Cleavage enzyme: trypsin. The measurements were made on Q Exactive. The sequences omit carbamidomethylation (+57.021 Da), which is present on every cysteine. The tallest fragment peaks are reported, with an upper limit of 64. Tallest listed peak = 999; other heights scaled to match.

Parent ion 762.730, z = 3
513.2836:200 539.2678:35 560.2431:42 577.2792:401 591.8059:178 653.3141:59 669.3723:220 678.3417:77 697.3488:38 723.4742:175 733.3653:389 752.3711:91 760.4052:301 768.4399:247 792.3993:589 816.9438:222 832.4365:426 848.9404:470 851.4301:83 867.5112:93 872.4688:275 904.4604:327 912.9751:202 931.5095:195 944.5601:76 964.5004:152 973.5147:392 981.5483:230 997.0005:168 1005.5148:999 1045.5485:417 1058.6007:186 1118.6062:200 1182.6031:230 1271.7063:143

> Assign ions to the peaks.
577.2792 (y5) | 733.3653 (y7 +GV) | 832.4365 (y8 +V) | 931.5095 (y9 +V) | 1045.5485 (y10 +N) | 1182.6031 (y11 +H) | 591.8059 (y11^2+) | 792.3993 (y16^2+) | 848.9404 (y17^2+ +L) | 912.9751 (y18^2+ +Q) | 1005.5148 (y20^2+ +GQ) | 760.4052 (b7) | 904.4604 (b9 +SG) | 678.3417 (b13^2+) | 560.2431 (y5-NH3) | 669.3723 (y7-CH4SO) | 768.4399 (y8-CH4SO) | 867.5112 (y9-CH4SO) | 981.5483 (y10-CH4SO) | 1118.6062 (y11-CH4SO) | 816.9438 (y17-CH4SO^2+) | 973.5147 (y20-CH4SO^2+) | 997.0005 (y20-NH3^2+)

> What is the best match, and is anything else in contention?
{"YLGQQLGSGSLHNVVGVPM[Oxidation]SAR": "99%"}

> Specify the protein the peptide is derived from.
Probable ribose-5-phosphate isomerase 4, chloroplastic (RPI4, Q9FI13), residues 72 to 93; number of other genes with the same peptide: 2.

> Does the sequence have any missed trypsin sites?
No.

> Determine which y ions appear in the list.
y5, y7, y8, y9, y10, y11, y16, y17, y18 and y20.